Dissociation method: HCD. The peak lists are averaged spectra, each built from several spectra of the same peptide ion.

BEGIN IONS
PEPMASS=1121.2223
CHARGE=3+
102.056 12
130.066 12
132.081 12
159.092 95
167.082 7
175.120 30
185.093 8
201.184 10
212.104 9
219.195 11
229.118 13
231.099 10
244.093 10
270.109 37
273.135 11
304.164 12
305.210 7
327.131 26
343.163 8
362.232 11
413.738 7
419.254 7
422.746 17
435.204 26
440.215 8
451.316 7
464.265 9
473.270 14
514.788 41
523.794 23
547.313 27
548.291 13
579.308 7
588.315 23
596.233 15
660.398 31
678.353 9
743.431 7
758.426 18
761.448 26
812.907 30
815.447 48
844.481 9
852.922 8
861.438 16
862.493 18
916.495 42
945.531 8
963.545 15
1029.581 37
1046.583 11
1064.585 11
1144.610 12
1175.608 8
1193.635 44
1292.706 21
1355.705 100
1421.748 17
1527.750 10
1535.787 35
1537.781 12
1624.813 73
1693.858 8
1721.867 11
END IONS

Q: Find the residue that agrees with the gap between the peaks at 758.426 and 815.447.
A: The step is 57.021; glycine (G) has residue mass 57.021 and matches it.

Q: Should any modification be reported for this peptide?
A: Yes, the peptide carries an iTRAQ 8-plex tag on the N-terminus and oxidation on W13.

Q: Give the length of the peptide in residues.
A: 28 residues in total.

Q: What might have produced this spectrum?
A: [+304.2054]-GGQLTTTTEVENW[+15.9949]PGDPNDLTGPLLMER
ID confidence: near certain, 98%
Next best: none

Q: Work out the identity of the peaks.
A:
1355.705: y12
159.092: imm(W)
1624.813: y15
815.447: y7
1193.635: b9
916.495: y8
270.109: internal PGD
1029.581: y9
1535.787: b12
660.398: b4
175.120: y1
812.907: y15++
547.313: b3
327.131: internal DPN
761.448: b5
435.204: y3
1292.706: b10
758.426: y6
862.493: b6
1421.748: b11
963.545: b7
596.233: internal PGDPND
548.291: y4
229.118: internal EV
304.164: y2
102.056: imm(E)
1144.610: y10
1064.585: b8
1046.583: b8-H2O
362.232: b1
231.099: internal TE
1527.750: y14
244.093: internal EN
844.481: b6-H2O
678.353: y12++
212.104: internal PN
945.531: b7-H2O
440.215: internal PNDL
343.163: internal VEN
743.431: b5-H2O
419.254: b2
305.210: intact tag

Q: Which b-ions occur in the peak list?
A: b1, b2, b3, b4, b5, b6, b7, b8, b9, b10, b11 and b12.